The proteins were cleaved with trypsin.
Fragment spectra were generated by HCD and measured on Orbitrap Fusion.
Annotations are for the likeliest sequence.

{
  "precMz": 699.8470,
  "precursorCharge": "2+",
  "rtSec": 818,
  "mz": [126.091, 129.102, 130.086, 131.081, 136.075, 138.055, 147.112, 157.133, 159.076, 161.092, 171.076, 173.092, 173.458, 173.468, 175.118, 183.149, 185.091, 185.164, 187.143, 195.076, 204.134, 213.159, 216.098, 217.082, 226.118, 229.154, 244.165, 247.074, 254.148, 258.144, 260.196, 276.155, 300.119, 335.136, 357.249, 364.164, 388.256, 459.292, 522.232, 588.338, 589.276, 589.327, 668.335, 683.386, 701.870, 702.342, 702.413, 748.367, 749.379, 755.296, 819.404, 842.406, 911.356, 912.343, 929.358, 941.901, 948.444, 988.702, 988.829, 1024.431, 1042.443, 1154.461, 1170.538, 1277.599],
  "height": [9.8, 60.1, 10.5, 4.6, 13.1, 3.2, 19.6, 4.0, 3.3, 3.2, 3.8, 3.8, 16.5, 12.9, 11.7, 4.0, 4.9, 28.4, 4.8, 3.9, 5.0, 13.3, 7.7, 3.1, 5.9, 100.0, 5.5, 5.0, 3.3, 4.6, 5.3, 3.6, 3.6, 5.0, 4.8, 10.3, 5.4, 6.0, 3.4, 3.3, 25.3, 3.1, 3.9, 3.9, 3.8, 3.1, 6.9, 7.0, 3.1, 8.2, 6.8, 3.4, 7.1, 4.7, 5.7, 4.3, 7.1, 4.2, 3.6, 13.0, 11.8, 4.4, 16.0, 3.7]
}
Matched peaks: y2 = 229.154, y3 = 357.249, b7 = 755.296, b9 = 929.358, b10 = 1042.443, b11 = 1170.538, b2-H2O = 171.076, b3-H2O = 300.119, b9-H2O = 911.356, b10-H2O = 1024.431, a2 = 161.092
Call: TSEANHDSSLKPL (medium)